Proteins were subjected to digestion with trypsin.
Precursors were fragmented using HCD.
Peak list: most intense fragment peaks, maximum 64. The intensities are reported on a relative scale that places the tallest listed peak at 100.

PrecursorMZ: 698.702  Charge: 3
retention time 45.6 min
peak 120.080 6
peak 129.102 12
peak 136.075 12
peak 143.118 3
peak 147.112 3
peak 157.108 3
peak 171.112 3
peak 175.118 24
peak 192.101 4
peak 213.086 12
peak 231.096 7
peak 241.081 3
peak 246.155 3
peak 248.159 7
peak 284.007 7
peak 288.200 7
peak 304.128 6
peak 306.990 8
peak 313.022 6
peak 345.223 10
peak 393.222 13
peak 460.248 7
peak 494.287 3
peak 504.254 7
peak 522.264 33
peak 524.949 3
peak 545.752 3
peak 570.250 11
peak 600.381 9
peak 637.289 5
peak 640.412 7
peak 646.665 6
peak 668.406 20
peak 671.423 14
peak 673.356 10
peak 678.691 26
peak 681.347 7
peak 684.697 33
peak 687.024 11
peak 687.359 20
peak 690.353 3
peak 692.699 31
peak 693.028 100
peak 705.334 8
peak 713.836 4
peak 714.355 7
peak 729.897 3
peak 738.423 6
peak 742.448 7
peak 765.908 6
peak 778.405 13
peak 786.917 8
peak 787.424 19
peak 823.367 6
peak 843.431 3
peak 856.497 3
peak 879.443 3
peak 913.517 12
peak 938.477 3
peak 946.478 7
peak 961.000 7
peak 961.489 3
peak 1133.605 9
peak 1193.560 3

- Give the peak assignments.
  175.12 → y1 +R
393.22 → y3 +AF
522.26 → y4 +E
637.29 → y5 +D
823.37 → y6 +W
171.11 → b2 +GL
668.41 → b6
494.29 → b8 2+ +YR
786.92 → b12 2+
157.11 → y1-H2O
504.25 → y4-H2O
545.75 → y8-NH3 2+
705.33 → y10-NH3 2+
778.41 → b12-NH3 2+
143.12 → a2
640.41 → a6
692.70 → precursor-H2O 3+
693.03 → precursor-NH3 3+
120.08 → immonium F
136.08 → immonium Y

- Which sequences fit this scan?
  * GLVRLEYRQRWDEAFR, confident, 99%

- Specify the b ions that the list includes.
  b2, b6, b8 and b12.

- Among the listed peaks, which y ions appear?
  y1, y3, y4, y5 and y6.

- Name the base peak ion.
  m/z 693.028, ion precursor-NH3 3+, the whole peptide after loss of ammonia.

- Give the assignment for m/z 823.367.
  m/z 823.367 is assigned as y6, that is, the last 6 residues (WDEAFR), charge 1+.